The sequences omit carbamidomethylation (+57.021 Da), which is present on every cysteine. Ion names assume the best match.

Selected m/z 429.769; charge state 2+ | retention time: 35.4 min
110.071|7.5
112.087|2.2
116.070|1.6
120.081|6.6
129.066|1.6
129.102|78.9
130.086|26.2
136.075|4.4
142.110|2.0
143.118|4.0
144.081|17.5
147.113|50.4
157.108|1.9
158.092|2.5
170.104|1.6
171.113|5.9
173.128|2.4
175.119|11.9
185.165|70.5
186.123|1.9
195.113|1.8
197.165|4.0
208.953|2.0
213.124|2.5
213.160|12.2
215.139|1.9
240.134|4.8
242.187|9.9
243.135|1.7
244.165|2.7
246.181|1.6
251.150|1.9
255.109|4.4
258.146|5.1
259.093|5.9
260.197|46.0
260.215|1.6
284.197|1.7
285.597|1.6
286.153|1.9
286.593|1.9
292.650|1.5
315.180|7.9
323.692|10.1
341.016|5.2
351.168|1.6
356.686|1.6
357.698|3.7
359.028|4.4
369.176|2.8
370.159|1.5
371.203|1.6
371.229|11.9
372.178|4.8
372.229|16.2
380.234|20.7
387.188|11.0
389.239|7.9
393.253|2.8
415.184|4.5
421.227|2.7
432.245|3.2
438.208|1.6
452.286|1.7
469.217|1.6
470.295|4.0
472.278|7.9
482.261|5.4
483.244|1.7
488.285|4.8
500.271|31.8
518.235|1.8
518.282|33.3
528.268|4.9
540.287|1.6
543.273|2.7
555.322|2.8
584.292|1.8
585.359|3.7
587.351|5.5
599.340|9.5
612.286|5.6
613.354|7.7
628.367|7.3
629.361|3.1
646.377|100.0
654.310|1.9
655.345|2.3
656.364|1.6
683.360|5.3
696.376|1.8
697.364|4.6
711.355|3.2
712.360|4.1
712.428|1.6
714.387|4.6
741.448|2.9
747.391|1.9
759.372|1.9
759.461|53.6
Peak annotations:
147.113 → y1 +K
260.197 → y2 +I
389.239 → y3 +E
518.282 → y4 +E
646.377 → y5 +K
323.692 → y5(2+)
759.461 → y6 +L
380.234 → y6(2+)
213.160 → b2 +VL
470.295 → b4 +KE
599.340 → b5 +E
712.428 → b6 +I
129.102 → y1-H2O
130.086 → y1-NH3
242.187 → y2-H2O
371.229 → y3-H2O
500.271 → y4-H2O
628.367 → y5-H2O
315.180 → y5-NH3(2+)
741.448 → y6-H2O
452.286 → b4-H2O
185.165 → a2
215.139 → internal EI-CO
240.134 → internal KE-H2O
243.135 → internal EI
258.146 → internal KE
259.093 → internal EE
369.176 → internal KEE-H2O
372.178 → internal EEI
387.188 → internal KEE
Leading candidate: VLKEEIK (0.99)
Mods: none
Chemical formula: C39H71N9O12
Theoretical neutral mass: 857.5222 Da
Cleavages seen: 6 of 6
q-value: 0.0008
Residues the ladder does not order: none

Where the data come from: Enzyme used for proteolysis: trypsin. Tandem mass spectra were obtained on Orbitrap Exploris 480 by means of HCD fragmentation.